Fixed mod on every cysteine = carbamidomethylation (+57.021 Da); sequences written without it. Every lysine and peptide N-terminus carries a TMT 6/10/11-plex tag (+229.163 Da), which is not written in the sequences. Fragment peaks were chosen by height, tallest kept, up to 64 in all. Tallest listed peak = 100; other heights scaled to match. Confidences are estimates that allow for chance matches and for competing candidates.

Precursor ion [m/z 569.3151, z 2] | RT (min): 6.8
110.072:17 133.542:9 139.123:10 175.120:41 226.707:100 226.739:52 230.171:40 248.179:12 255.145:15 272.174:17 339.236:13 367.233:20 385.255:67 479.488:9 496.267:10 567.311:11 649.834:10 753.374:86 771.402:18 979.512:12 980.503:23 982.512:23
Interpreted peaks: y1 +R 175.120, y2 +P 272.174, y3 +L 385.255, y7 771.402, b1 +H 367.233, b2 +E 496.267, b3 +A 567.311, b5 +AD 753.374, y2-NH3 255.145, a1 339.236, imm. H 110.072, tag ion 230.171
Candidate sequences: {"HEAADLPR": "high, 90%"}
Mods: only the fixed ones; Chemical formula: C46[13C]4H81N14[15N]O15; Calculated mass: 1136.6141 Da; Error: +1.3 ppm; Intensity explained: 58%; Bond coverage: 6 of 7; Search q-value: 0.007; Precursor neutral mass: 1136.616 Da

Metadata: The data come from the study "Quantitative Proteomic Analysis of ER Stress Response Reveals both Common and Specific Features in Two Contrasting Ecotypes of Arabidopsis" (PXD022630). Source organism: Arabidopsis thaliana. Conditions of this sample: material: whole seedlings. Digestion: trypsin. Fragment spectra were generated by HCD and measured on Q Exactive.